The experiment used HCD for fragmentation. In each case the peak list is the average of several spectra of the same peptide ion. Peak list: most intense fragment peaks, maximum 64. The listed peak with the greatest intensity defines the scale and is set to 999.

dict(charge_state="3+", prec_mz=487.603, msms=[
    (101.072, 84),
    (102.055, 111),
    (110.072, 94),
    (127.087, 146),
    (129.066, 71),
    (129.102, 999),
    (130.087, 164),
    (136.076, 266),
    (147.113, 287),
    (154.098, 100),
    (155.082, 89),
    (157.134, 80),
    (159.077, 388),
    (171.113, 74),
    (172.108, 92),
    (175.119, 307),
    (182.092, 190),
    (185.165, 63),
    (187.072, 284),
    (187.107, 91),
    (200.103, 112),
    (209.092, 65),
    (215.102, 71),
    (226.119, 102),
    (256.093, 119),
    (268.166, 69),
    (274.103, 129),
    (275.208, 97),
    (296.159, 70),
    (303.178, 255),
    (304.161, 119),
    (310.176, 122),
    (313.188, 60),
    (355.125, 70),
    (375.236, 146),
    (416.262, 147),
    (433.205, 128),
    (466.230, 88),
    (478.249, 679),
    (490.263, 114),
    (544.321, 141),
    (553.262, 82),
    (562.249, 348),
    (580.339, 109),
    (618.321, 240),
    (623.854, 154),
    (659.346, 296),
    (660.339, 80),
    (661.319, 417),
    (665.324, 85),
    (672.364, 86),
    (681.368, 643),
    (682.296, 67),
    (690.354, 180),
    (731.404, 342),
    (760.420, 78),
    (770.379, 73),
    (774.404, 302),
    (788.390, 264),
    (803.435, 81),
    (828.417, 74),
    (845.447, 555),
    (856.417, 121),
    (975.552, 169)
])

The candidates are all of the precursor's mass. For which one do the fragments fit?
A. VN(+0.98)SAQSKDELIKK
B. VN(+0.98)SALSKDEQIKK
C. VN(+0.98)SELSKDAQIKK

Option B. Matched b and y ions: 6 for A, 8 for B and 6 for C.

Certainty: 99%
Identified fragments: Imm-Q at 101.072; Imm-E at 102.055; y1-H2O at 129.102; y1-NH3 at 130.087; y1 at 147.113; a2 at 187.107; b2 at 215.102; y2 at 275.208; y10++ at 580.339; y11++ at 623.854; y12-H2O++ at 672.364; y12++ at 681.368; y6 at 760.420; y8 at 975.552